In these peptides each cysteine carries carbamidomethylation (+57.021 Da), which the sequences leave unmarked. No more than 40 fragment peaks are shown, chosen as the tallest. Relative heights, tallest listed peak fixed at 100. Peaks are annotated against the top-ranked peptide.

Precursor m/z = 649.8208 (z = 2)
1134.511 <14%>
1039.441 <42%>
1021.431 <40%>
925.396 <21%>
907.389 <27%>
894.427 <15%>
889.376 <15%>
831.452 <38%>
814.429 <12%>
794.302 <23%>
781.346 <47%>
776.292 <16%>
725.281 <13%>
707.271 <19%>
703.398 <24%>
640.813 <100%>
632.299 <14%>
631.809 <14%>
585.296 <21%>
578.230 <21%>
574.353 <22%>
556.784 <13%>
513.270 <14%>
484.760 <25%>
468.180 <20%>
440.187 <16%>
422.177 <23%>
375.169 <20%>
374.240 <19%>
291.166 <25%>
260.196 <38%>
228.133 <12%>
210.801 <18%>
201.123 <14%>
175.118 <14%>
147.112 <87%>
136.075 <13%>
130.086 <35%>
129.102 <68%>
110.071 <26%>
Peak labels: [(110.071, "immonium H"), (129.102, "y1-H2O"), (130.086, "y1-NH3"), (147.112, "y1"), (201.123, "internal SL"), (228.133, "internal LN"), (260.196, "y2"), (374.240, "y3"), (440.187, "a5"), (468.180, "b5"), (484.760, "y8++"), (513.270, "y9++"), (556.784, "y10++"), (574.353, "y5"), (578.230, "b6-H2O"), (585.296, "y11++"), (640.813, "p-H2O++"), (703.398, "y6"), (707.271, "b7-H2O"), (725.281, "b7"), (794.302, "b8-H2O"), (814.429, "y7-NH3"), (831.452, "y7"), (907.389, "b9-H2O"), (925.396, "b9"), (1021.431, "b10-H2O"), (1039.441, "b10"), (1134.511, "b11-H2O")]
What it could be:
1. EGSGHQESLNIK (99%)
Modified residues: none
Elemental formula: C53H87N17O21
Monoisotopic mass: 1297.6262 Da
Error: +0.6 ppm
Matched intensity: 78%
Cleavages seen: 10 of 11
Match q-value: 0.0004
Protein: Src substrate cortactin-like (LOC116293864, A0A6P8HNF6)
Stretches of unproven order: S8-L9

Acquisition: organism=Actinia fragacea. Conditions of this sample: extract: SDT buffer protein extract, trypsin digest. Proteolysis: trypsin. Instrument: Q Exactive HF.